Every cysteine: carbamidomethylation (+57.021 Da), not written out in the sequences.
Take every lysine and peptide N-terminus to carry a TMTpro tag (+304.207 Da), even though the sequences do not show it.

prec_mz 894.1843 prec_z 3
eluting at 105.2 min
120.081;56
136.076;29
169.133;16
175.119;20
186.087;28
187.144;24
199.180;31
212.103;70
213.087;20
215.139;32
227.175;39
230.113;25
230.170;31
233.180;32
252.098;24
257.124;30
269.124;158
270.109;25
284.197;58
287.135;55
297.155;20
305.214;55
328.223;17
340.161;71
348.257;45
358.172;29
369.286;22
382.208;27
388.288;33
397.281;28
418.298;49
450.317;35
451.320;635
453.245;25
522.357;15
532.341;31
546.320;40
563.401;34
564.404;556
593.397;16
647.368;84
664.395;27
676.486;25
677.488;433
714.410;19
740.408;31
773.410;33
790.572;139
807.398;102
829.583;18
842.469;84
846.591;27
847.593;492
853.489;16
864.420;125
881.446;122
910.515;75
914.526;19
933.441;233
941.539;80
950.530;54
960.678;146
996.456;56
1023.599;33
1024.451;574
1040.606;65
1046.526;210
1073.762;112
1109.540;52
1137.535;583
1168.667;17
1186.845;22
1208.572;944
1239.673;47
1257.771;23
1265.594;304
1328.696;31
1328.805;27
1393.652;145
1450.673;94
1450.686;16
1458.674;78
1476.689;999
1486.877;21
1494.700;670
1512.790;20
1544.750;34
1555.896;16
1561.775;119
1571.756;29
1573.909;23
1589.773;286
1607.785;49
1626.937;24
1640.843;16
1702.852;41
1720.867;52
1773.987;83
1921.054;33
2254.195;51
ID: LNDCGCLAGQTILLGILLK
Chance of being right: 0.99
Modifications: only the fixed ones | Mass error: -0.1 ppm | Explained intensity: 76% | Cleavages seen: 18 of 18
Marked peaks: 186.087 is int(GQ) | 187.144 is int(TI-CO) | 199.180 is int(IL-CO) | 212.103 is int(QT-H2O) | 215.139 is int(TI) | 227.175 is int(IL) | 230.113 is int(QT) | 257.124 is int(AGQ) | 269.124 is int(GQT-H2O) | 284.197 is int(LLG) | 287.135 is int(GQT) | 305.214 is intact tag | 328.223 is int(TIL) | 358.172 is int(AGQT) | 397.281 is int(ILLG) | 418.298 is b1 | 451.320 is y1 | 532.341 is b2 | 564.404 is y2 | 647.368 is b3 | 677.488 is y3 | 790.572 is y4 | 807.398 is b4 | 847.593 is y5 | 864.420 is b5 | 960.678 is y6 | 996.456 is a6 | 1024.451 is b6 | 1073.762 is y7 | 1109.540 is a7 | 1137.535 is b7 | 1186.845 is y8 | 1208.572 is b8 | 1265.594 is b9 | 1393.652 is b10 | 1476.689 is b11-H2O | 1494.700 is b11 | 1589.773 is b12-H2O | 1607.785 is b12 | 1702.852 is b13-H2O | 1720.867 is b13

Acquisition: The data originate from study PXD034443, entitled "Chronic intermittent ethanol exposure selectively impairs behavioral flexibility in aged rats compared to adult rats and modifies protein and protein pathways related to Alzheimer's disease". The sample originates from Rattus norvegicus. Sample conditions: material: hippocampus; time: aged (70 weeks old at start); tmt mix: ethanol gavage and water gavage rats; fraction: 22. The sample was digested using trypsin. The instrument used was Q Exactive HF.